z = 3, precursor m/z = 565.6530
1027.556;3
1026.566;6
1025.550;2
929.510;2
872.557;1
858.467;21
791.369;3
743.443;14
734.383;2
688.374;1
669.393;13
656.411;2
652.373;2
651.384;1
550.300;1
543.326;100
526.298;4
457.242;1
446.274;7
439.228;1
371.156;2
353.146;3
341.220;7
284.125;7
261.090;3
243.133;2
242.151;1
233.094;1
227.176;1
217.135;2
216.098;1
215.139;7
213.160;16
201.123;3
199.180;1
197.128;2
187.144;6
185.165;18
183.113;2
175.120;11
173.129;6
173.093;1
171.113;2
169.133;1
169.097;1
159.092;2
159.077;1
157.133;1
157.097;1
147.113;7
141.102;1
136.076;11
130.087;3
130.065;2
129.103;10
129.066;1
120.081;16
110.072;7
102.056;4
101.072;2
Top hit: VLLGATNPADSLPGTIR
P(correct): 99%
Modifications: none
Calculated monoisotopic mass: 1693.9363 Da
Bond coverage: 10 of 16
Protein match: Nucleoside diphosphate kinase (Tb11.01.7800, Q381H3)
Protein positions: 88-104
Organism: Trypanosoma brucei
Observed mass: 1693.937 Da
Fragment annotation: 543.326 y5; 858.467 y8; 185.165 a2; 213.160 b2; 743.443 y7; 669.393 b7; 175.120 y1; 215.139 internal-TI; 446.274 y4; 284.125 internal-PAD; 1026.566 y10; 173.129 internal-SL-CO; 187.144 internal-TI-CO; 526.298 y5-NH3; 201.123 internal-SL; 656.411 y6; 929.510 y9; 652.373 b7-NH3; 197.128 internal-TI-H2O; 371.156 internal-PADS; 171.113 internal-LG; 183.113 internal-SL-H2O; 101.072 internal-GA-CO; 129.066 internal-GA; 199.180 internal-LL-CO; 159.077 internal-GT; 227.176 internal-LL; 216.098 internal-TN; 651.384 b7-H2O; 173.093 internal-AT; 457.242 y14+++; 242.151 internal-LGA; 141.102 internal-PA-CO; 169.097 internal-PA

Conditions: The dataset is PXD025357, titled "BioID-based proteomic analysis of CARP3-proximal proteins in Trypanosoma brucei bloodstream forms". This one is from Trypanosoma brucei. Sample details: material: cells; time: bloodstream form. The digestion used trypsin. Recorded on Q Exactive. Processing: isotope clusters collapsed and converted to charge 1; other peaks left as measured.